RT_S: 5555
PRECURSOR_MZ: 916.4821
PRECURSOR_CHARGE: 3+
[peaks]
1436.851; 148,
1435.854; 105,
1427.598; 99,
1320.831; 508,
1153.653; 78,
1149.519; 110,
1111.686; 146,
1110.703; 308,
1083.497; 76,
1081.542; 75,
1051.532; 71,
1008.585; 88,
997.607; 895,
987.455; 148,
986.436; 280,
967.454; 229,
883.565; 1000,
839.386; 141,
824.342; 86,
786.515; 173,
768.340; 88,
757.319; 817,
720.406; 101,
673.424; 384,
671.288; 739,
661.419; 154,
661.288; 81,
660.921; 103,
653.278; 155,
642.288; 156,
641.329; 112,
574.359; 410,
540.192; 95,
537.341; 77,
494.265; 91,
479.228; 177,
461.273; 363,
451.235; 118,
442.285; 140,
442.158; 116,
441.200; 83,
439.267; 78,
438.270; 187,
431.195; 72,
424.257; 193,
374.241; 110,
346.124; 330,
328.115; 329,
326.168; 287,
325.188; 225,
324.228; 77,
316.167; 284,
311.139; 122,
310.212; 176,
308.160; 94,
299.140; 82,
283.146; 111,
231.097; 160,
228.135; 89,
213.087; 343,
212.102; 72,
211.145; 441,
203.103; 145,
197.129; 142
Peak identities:
374.241  y3 +NLK
461.273  y4 +S
574.359  y5 +L
673.424  y6 +V
786.515  y7 +I
883.565  y8 +P
442.285  y8 2+
997.607  y9 +N
1110.703  y10 +I
1320.831  y12 +PL
660.921  y12 2+
1435.854  y13 +D
231.097  b2 +TE
346.124  b3 +D
671.288  b6 +PDL
768.340  b7 +P
839.386  b8 +A
986.436  b9 +F
1149.519  b10 +Y
1427.598  b12 +YD
213.087  b2-H2O
328.115  b3-H2O
540.192  b5-H2O
653.278  b6-H2O
203.103  a2
211.145  internal LP
212.102  internal NP
228.135  internal IN
283.146  internal FY-CO
310.212  internal PIV
311.139  internal FY
316.167  internal PAF
324.228  internal PLI
325.188  internal INP
424.257  internal NPIV
438.270  internal PLIN
441.200  internal DPDL
479.228  internal PAFY
494.265  internal PDLPA
641.329  internal PDLPAF
757.319  internal PAFYYD
661.419  y12 2+ iso1
1436.851  y13 iso1
Proposed peptide: TEDPDLPAFYYDPLINPIVLSNLK
Reliability: very high, 99%
Modifications: none
Chemical formula: C129H195N27O39
Calculated mass: 2746.4105 Da
Share of listed intensity explained: 82%
Order taken from the database: T1-E2, P4-L6, P13-L14, N22-K24

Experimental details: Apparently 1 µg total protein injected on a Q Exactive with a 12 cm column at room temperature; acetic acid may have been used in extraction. Proteins were proteolysed with trypsin. Fragmentation was carried out by HCD.